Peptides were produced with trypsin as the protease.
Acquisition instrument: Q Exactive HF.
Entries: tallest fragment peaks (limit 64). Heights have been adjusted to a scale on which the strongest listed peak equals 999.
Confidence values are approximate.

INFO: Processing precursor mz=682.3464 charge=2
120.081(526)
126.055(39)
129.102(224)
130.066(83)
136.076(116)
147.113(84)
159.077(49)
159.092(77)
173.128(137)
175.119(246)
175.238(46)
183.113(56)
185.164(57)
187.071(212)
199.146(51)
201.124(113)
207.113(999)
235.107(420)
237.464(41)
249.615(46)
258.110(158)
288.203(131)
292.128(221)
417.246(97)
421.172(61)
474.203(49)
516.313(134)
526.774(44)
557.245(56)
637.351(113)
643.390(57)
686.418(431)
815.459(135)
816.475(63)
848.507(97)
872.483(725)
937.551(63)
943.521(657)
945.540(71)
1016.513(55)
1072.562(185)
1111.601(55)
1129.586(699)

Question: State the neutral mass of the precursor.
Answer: Result 1362.678 Da; calc: (m/z − 1.00728) × 2.

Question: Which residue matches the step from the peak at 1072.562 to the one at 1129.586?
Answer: Gap of 57.024 observed, consistent with residue mass 57.021 for glycine (G).

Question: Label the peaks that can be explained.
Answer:
  175.119 y1
  288.203 y2
  417.246 y3
  516.313 y4
  686.418 y6
  815.459 y7
  872.483 y8
  943.521 y9
  1072.562 y10
  1129.586 y11
  235.107 b2
  292.128 b3
  421.172 b4
  474.203 b5-H2O
  207.113 a2
  159.077 int(GE-CO)
  187.071 int(GE)
  258.110 int(GEA)
  120.081 imm F

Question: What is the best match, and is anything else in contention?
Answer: SFGEAGEGLVELR
Reliability: confident, 99%